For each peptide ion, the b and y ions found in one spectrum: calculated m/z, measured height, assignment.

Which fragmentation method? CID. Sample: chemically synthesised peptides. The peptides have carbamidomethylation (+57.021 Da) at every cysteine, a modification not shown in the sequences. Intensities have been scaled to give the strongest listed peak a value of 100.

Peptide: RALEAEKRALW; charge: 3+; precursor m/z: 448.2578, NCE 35
171.12 1 "b3++"; 205.10 23 "y1+"
228.15 2 "b2+"; 235.64 2 "b4++"
271.16 1 "b5++"; 273.16 1 "y4++"
318.18 4 "y2+"; 335.68 3 "b6++"
337.21 50 "y5++"; 341.23 12 "b3+"
389.22 1 "y3+"; 401.73 5 "y6++"
437.25 66 "y7++"; 470.27 60 "b4+"
477.78 10 "b8++"; 501.77 1 "y8++"
513.30 14 "b9++"; 541.31 20 "b5+"
545.32 14 "y4+"; 558.31 2 "y9++"
569.84 100 "b10++"; 593.83 3 "y10++"
670.35 34 "b6+"; 673.41 13 "y5+"
798.45 1 "b7+"; 802.46 4 "y6+"
873.49 2 "y7+"; 1002.54 1 "y8+"

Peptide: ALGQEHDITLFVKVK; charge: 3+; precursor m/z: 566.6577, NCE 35
185.13 3 "b2+"; 237.18 1 "y4++"
242.15 1 "b3+"; 246.18 1 "y2+"
310.71 2 "y5++"; 367.25 4 "y6++"
370.21 1 "b4+"; 374.28 2 "y3+"
376.17 1 "b7++"; 417.78 2 "y7++"
432.71 1 "b8++"; 473.34 6 "y4+"
474.32 9 "y8++"; 483.24 3 "b9++"
499.25 2 "b5+"; 531.83 2 "y9++"
539.78 3 "b10++"; 600.36 3 "y10++"
613.31 2 "b11++"; 620.41 12 "y5+"
636.31 1 "b6+"; 662.85 1 "b12++"
664.88 5 "y11++"; 726.90 2 "b13++"
728.91 2 "y12++"; 733.50 5 "y6+"
751.34 3 "b7+"; 757.42 100 "y13++"
776.43 5 "b14++"; 813.96 4 "y14++"
834.54 3 "y7+"; 864.42 2 "b8+"
947.63 2 "y8+"; 965.47 3 "b9+"
1062.66 1 "y9+"; 1078.55 1 "b10+"
1199.71 1 "y10+"; 1225.62 1 "b11+"
1324.69 1 "b12+"; 1328.76 1 "y11+"

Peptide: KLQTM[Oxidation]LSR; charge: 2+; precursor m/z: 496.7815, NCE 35
175.12 61 "y1+"; 236.15 4 "b4++"
242.19 30 "b2+"; 262.15 38 "y2+"
312.16 15 "y5++"; 366.21 10 "b6++"
370.24 22 "b3+"; 375.24 94 "y3+"
376.19 25 "y6++"; 409.73 37 "b7++"
471.29 53 "b4+"; 522.27 27 "y4+"
618.33 43 "b5+"; 623.32 50 "y5+"
731.41 13 "b6+"; 751.38 85 "y6+"
818.44 22 "b7+"; 864.46 100 "y7+"

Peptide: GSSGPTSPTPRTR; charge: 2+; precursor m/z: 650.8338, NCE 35
232.09 1 "b3+"; 276.17 31 "y2+"
289.11 2 "b4+"; 364.21 15 "y6++"
386.17 10 "b5+"; 407.73 34 "y7++"
458.25 6 "y8++"; 487.21 21 "b6+"
506.78 75 "y9++"; 513.25 31 "b11++"
529.32 61 "y4+"; 535.29 96 "y10++"
563.78 3 "b12++"; 574.25 14 "b7+"
578.81 100 "y11++"; 622.32 22 "y12++"
671.30 1 "b8+"; 727.42 100 "y6+"
772.35 17 "b9+"; 814.45 24 "y7+"
869.40 3 "b10+"; 915.50 12 "y8+"
1012.55 10 "y9+"; 1025.50 34 "b11+"
1069.57 3 "y10+"; 1126.55 56 "b12+"
1156.61 2 "y11+"

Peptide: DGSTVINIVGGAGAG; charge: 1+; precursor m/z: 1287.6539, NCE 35
389.18 1 "y6+"; 460.20 1 "b5+"
488.25 2 "y7+"; 573.29 1 "b6+"
601.33 2 "y8+"; 687.33 3 "b7+"
715.37 10 "y9+"; 800.41 18 "b8+"
828.46 7 "y10+"; 899.48 29 "b9+"
927.53 1 "y11+"; 956.50 9 "b10+"
1013.53 11 "b11+"; 1028.57 2 "y12+"
1084.56 75 "b12+"; 1115.61 1 "y13+"
1141.58 24 "b13+"; 1172.63 1 "y14+"
1212.62 100 "b14+"

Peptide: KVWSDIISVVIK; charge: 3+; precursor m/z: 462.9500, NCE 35
147.11 3 "y1+"; 180.14 1 "y3++"
207.63 1 "b3++"; 228.17 1 "b2+"
229.67 1 "y4++"; 251.14 1 "b4++"
260.20 7 "y2+"; 273.19 9 "y5++"
308.66 2 "b5++"; 329.73 57 "y6++"
359.27 14 "y3+"; 365.20 20 "b6++"
386.27 10 "y7++"; 414.25 4 "b3+"
421.74 31 "b7++"; 458.33 6 "y4+"
465.26 1 "b8++"; 487.30 1 "y9++"
501.28 2 "b4+"; 514.79 3 "b9++"
545.37 100 "y5+"; 564.33 12 "b10++"
580.34 2 "y10++"; 616.31 47 "b5+"
620.87 10 "b11++"; 629.87 3 "y11++"
658.45 64 "y6+"; 729.39 76 "b6+"
771.53 3 "y7+"; 842.48 6 "b7+"
886.56 1 "y8+"; 929.51 1 "b8+"
973.59 1 "y9+"; 1028.58 1 "b9+"
1127.65 1 "b10+"

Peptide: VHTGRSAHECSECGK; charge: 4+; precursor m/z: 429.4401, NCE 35
147.11 1 "y1+"; 204.13 2 "y2+"
213.45 1 "b6+++"; 237.13 15 "b7+++"
237.13 15 "b2+"; 276.16 1 "b5++"
282.82 4 "b8+++"; 319.67 4 "b6++"
325.83 4 "b9+++"; 336.13 2 "y8+++"
338.18 3 "b3+"; 355.19 2 "b7++"
364.16 16 "y3+"; 379.17 11 "b10+++"
395.20 1 "b4+"; 408.18 7 "b11+++"
423.72 15 "b8++"; 440.85 1 "y11+++"
451.20 4 "b12+++"; 459.86 3 "y12+++"
488.24 6 "b9++"; 493.54 100 "y13+++"
503.69 1 "y8++"; 523.55 2 "b14+++"
539.21 52 "y9++"; 539.23 52 "y14+++"
551.30 1 "b5+"; 568.26 1 "b10++"
580.24 17 "y5+"; 638.34 2 "b6+"
676.29 3 "b12++"; 689.29 1 "y12++"
709.37 2 "b7+"; 739.81 1 "y13++"
740.27 4 "y6+"; 756.31 1 "b13++"
869.31 1 "y7+"

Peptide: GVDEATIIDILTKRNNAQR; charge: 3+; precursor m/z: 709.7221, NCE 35
272.12 4 "b3+"; 303.18 1 "y2+"
374.21 1 "y3+"; 401.17 3 "b4+"
443.75 2 "y7++"; 472.20 3 "b5+"
488.26 1 "y4+"; 494.28 5 "y8++"
550.82 4 "y9++"; 573.25 4 "b6+"
602.30 4 "y5+"; 607.36 17 "y10++"
664.87 14 "y11++"; 685.38 5 "b13++"
686.34 7 "b7+"; 721.42 34 "y12++"
758.40 3 "y6+"; 763.43 4 "b14++"
777.96 41 "y13++"; 799.42 4 "b8+"
820.45 5 "b15++"; 828.48 100 "y14++"
864.00 64 "y15++"; 877.48 3 "b16++"
886.50 3 "y7+"; 914.45 6 "b9+"
928.52 31 "y16++"; 977.02 12 "b18++"
986.03 97 "y17++"; 1027.53 1 "b10+"
1035.57 1 "y18++"; 1100.63 1 "y9+"
1140.61 1 "b11+"; 1213.71 1 "y10+"
1241.66 1 "b12+"; 1328.74 1 "y11+"
1369.76 1 "b13+"; 1525.86 1 "b14+"
1554.91 1 "y13+"

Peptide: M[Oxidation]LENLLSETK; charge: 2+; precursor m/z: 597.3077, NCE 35
248.16 16 "y2+"; 261.13 27 "b2+"
377.20 9 "y3+"; 390.17 26 "b3+"
464.24 88 "y4+"; 467.25 1 "y8++"
504.21 6 "b4+"; 523.79 1 "y9++"
577.32 50 "y5+"; 617.30 27 "b5+"
690.40 15 "y6+"; 730.38 39 "b6+"
804.45 67 "y7+"; 817.41 7 "b7+"
933.49 100 "y8+"; 946.46 9 "b8+"
1046.57 10 "y9+"; 1047.50 12 "b9+"